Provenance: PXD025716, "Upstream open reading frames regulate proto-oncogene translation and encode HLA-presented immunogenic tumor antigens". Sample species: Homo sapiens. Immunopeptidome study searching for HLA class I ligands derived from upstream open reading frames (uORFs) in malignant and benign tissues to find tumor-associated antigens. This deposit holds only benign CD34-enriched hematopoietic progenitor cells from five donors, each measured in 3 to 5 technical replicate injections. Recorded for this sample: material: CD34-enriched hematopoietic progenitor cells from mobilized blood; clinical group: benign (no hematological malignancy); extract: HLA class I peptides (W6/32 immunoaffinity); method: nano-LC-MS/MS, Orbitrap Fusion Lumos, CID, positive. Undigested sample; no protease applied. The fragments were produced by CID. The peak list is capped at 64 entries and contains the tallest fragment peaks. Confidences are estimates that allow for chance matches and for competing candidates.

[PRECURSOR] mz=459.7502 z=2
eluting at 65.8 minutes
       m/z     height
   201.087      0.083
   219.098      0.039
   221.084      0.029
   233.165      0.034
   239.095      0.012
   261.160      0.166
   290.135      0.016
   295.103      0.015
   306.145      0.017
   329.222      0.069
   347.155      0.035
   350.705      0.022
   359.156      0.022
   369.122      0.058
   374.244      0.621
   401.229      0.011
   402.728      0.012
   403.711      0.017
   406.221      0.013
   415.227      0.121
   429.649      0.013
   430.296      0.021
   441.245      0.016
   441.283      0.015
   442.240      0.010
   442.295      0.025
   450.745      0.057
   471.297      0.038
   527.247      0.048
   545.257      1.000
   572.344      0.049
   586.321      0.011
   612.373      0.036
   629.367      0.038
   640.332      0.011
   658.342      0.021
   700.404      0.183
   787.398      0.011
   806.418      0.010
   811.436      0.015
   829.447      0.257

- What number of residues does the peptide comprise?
  It contains 9 residues.

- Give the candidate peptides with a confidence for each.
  {"FLLPTGAEA": "99%"}

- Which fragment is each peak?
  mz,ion
219.098,y2
290.135,y3
347.155,y4
545.257,y6
658.342,y7
261.160,b2
374.244,b3
471.297,b4
572.344,b5
629.367,b6
700.404,b7
829.447,b8
201.087,y2-H2O
527.247,y6-H2O
640.332,y7-H2O
811.436,b8-H2O
233.165,a2
450.745,p-H2O²⁺
359.156,internal TGAE

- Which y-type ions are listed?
  y2, y3, y4, y6 and y7.

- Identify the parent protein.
  Cathepsin G (CTSG, P08311), residues 10 to 18.

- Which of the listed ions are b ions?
  b2, b3, b4, b5, b6, b7 and b8.

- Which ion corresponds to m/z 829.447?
  At m/z 829.447: b8, corresponding to the first 8 residues (FLLPTGAE), charge 1+.